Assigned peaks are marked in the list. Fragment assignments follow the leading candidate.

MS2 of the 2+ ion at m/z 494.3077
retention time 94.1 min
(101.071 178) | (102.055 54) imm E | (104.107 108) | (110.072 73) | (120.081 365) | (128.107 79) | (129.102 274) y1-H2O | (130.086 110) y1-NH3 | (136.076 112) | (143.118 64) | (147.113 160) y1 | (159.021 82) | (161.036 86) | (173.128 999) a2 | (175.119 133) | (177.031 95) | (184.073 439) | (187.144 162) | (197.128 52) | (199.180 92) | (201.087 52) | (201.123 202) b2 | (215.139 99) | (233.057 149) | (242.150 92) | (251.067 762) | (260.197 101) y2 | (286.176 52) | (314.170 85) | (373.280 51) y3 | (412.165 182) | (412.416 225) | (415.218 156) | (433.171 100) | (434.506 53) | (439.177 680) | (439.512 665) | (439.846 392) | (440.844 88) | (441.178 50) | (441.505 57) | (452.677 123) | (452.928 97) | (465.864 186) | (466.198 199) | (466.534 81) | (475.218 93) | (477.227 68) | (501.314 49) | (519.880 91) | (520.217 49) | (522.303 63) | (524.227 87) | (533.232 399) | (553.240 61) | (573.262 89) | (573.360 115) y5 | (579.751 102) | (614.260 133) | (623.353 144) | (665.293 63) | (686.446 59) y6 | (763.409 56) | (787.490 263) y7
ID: TVTIAEILK
Probability: 99%
Runners-up: none found
Calculated mass: 986.6012 Da
Explained intensity: 22%
Bond coverage: 6 of 8
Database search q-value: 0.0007
Protein: DNA/RNA-binding protein Alba-like domain-containing protein (D9Q98_004897, A0A9D4YWH0)
Protein positions: 128-136
Protein's organism: Chlorella vulgaris
Order taken from the database: T1-V2, A5-E6

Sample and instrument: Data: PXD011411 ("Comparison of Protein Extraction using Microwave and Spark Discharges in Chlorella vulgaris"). The sample under study is from Chlorella vulgaris. Conditions of this sample: material: whole cells; treatment: spark discharge; extract: pellet; time: directly processed. Protein cleavage by trypsin. Setup: Q Exactive, HCD.